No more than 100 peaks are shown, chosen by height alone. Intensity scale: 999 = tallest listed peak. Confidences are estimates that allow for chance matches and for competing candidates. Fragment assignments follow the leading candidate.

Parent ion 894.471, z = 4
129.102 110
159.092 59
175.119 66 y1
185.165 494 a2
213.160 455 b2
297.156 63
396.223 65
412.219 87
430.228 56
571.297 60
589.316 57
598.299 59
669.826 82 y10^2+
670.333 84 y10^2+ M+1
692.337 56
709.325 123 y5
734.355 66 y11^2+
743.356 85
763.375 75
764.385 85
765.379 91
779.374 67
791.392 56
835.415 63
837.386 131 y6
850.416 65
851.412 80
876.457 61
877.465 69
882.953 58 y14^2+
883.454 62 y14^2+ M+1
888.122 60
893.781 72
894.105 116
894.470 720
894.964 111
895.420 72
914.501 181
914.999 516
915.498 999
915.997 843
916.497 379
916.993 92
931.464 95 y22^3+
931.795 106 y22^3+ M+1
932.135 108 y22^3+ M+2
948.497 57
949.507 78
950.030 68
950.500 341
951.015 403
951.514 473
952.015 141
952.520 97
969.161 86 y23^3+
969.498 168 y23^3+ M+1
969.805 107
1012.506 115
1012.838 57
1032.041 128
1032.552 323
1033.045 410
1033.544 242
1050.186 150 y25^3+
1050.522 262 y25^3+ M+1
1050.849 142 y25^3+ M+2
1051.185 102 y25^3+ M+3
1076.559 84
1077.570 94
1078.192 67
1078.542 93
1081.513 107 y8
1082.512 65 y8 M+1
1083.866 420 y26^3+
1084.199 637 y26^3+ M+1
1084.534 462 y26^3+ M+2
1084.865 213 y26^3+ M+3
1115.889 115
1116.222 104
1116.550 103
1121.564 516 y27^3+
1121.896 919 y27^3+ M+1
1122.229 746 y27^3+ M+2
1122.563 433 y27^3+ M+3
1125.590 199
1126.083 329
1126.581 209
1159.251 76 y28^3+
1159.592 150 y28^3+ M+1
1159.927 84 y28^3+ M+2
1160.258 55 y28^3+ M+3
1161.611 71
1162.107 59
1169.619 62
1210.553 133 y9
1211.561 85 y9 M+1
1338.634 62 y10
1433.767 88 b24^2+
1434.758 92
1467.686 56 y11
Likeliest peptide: VLLTNELIEEREEEIALLEKEMLQYQQDR
Confidence in the match: 0.90
Molecular formula: C155H256N40O54S
Calculated mass: 3573.8236 Da
Taxon: Cellulophaga lytica

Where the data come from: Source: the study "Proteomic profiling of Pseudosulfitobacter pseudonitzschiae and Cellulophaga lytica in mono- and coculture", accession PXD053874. Organisms in this study: Cellulophaga lytica and Pseudosulfitobacter pseudonitzschiae. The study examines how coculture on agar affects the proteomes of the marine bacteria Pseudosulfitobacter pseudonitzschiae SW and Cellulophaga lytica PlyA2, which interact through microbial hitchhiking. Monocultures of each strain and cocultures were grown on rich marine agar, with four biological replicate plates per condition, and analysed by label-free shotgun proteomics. Recorded for this sample: material: cells from agar colonies; medium: RMAR agar (1.2% agar). Proteolysis: trypsin. Spectra were recorded on Orbitrap Exploris 480 using HCD fragmentation.